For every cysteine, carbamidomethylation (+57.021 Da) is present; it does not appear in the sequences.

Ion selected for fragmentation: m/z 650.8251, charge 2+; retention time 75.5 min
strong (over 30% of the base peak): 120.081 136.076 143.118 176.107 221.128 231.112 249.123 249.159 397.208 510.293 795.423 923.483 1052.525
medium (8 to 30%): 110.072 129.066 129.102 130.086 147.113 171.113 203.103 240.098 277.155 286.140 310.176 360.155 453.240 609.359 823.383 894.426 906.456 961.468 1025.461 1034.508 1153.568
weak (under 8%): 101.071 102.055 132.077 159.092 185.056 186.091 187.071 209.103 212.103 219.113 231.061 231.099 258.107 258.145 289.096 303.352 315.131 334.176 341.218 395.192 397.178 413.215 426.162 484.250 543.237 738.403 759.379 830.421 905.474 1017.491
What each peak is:
| m/z | ion |
|---|---|
| 147.11 | y1 +K |
| 310.18 | y2 +Y |
| 397.21 | y3 +S |
| 510.29 | y4 +L |
| 609.36 | y5 +V |
| 738.40 | y6 +E |
| 795.42 | y7 +G |
| 923.48 | y8 +Q |
| 1052.53 | y9 +E |
| 1153.57 | y10 +T |
| 249.12 | b2 +FT |
| 129.10 | y1-H2O |
| 130.09 | y1-NH3 |
| 905.47 | y8-H2O |
| 906.46 | y8-NH3 |
| 453.24 | y8-H2O^2 |
| 1034.51 | y9-H2O |
| 231.11 | b2-H2O |
| 360.16 | b3-H2O |
| 221.13 | a2 |
| 187.07 | GE internal |
| 203.10 | TE-CO internal |
| 231.10 | TE internal |
| 240.10 | EQ-H2O internal |
| 258.11 | EQ internal |
| 286.14 | GEV internal |
| 315.13 | EQG internal |
| 101.07 | imm Q |
| 102.06 | imm E |
| 120.08 | imm F |
| 136.08 | imm Y |
Likeliest peptide: FTEQGEVLSYK
Conf.: 0.99
Other candidates: none in contention
Chemical formula: C59H89N13O20
Calculated mass: 1299.6347 Da
Precursor error: +0.7 ppm
Intensity explained: 70%
Cleavages seen: 10 of 10
Neutral mass: 1299.636 Da

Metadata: Recorded for this sample: organism: microbial mat metagenome (Epsilon- and Gammaproteobacteria); material: filamentous microbial biofilm; setting: shallow-water marine gas vent, about 3 m depth; extract: total protein, Laemmli buffer and urea, in-gel trypsin digest; method: label-free nanoLC-MS/MS, C18, Q Exactive HF, data-dependent acquisition. Proteins were cut into peptides with trypsin.